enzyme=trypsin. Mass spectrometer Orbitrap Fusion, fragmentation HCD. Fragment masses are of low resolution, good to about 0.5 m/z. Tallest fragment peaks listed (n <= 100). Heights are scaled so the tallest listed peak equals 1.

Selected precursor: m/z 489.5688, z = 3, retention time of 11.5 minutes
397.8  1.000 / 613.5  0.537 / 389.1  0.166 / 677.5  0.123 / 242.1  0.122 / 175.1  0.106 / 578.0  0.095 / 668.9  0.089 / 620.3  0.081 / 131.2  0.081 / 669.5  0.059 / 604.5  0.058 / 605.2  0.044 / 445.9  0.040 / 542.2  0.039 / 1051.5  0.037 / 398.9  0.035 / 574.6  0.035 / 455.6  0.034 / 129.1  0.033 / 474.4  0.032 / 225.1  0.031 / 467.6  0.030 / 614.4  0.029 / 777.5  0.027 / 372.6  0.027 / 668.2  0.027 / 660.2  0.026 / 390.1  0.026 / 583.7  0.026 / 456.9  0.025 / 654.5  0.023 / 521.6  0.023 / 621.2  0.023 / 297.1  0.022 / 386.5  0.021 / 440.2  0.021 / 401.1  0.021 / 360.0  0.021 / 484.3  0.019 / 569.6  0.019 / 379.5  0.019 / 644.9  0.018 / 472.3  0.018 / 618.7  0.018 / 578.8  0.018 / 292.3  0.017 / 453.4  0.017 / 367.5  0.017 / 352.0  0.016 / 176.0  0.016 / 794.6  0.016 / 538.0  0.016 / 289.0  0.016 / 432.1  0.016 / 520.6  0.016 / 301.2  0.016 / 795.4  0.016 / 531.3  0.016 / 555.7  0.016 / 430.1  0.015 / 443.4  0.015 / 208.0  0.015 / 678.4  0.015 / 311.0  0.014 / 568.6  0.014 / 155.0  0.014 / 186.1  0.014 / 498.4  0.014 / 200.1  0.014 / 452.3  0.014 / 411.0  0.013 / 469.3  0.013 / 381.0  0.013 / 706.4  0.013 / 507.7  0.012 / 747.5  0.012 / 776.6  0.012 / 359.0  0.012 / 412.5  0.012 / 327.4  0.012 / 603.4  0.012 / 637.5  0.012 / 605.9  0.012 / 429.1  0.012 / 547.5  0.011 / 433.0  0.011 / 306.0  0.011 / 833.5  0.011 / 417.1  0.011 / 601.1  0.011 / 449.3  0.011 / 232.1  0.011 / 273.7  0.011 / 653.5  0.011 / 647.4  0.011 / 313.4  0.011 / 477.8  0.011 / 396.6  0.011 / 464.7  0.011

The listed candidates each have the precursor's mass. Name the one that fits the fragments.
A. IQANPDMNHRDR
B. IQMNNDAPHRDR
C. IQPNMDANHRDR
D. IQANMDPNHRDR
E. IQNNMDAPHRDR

IQANMDPNHRDR (D). Series b and y, matched ions: 11 for A, 9 for B, 9 for C, 13 for D and 8 for E.

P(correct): 99%
Explained peaks: 397.8 y6^2+; 613.5 y10^2+; 389.1 y6-H2O^2+ or y6-NH3^2+; 677.5 y11^2+; 242.1 b2; 175.1 y1; 578.0 y9^2+; 225.1 b2-NH3